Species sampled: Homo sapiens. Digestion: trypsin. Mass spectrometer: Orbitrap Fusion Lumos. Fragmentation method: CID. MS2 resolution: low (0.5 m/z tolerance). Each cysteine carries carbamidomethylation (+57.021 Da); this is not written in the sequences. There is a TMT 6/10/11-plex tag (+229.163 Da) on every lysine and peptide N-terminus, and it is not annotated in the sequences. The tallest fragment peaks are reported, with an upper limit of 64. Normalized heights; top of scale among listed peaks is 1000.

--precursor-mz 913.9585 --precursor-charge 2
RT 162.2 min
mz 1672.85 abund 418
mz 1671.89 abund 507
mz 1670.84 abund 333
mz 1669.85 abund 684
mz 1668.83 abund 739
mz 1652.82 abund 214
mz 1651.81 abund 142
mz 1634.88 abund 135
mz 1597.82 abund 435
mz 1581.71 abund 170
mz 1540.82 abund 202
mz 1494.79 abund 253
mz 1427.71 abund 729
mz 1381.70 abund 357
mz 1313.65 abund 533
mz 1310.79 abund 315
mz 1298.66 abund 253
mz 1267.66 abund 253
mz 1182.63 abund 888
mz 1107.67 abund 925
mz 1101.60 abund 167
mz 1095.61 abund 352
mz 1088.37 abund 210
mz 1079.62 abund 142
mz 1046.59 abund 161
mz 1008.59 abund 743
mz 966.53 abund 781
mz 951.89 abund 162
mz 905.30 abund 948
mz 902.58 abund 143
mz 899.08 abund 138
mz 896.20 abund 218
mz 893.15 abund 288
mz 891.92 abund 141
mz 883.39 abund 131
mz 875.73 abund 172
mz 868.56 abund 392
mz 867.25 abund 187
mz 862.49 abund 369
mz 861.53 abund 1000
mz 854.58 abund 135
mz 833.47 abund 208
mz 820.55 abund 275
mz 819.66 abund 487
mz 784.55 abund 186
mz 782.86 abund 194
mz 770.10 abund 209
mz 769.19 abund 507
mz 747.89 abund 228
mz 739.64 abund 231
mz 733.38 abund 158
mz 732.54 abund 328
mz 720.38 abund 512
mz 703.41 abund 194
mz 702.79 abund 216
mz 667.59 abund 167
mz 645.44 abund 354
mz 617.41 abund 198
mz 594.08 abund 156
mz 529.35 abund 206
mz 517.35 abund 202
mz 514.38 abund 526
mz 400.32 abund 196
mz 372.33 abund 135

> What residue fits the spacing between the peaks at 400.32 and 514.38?
The gap comes to 114.06. The residue that fits is asparagine (N), residue mass 114.04.

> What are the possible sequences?
GLNMSEFVCNLSAR
Confidence: 99%

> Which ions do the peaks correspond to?
372.33 -> a(2), 400.32 -> b(2), 514.38 -> b(3), 617.41 -> a(4), 645.44 -> b(4), 703.41 -> y(6)-NH3, 720.38 -> y(6), 732.54 -> b(5), 733.38 -> b(5) 13C, 819.66 -> y(7), 820.55 -> y(7) 13C, 833.47 -> a(6), 861.53 -> b(6), 862.49 -> b(6) 13C, 905.30 -> parent-H2O(2+), 966.53 -> y(8), 1008.59 -> b(7), 1079.62 -> a(8), 1095.61 -> y(9), 1107.67 -> b(8), 1182.63 -> y(10), 1267.66 -> b(9), 1313.65 -> y(11), 1381.70 -> b(10), 1427.71 -> y(12), 1494.79 -> b(11), 1540.82 -> y(13), 1581.71 -> b(12), 1634.88 -> b(13)-H2O, 1652.82 -> b(13)

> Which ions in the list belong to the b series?
b2, b3, b4, b5, b6, b7, b8, b9, b10, b11, b12 and b13.

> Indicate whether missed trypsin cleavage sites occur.
Zero missed sites.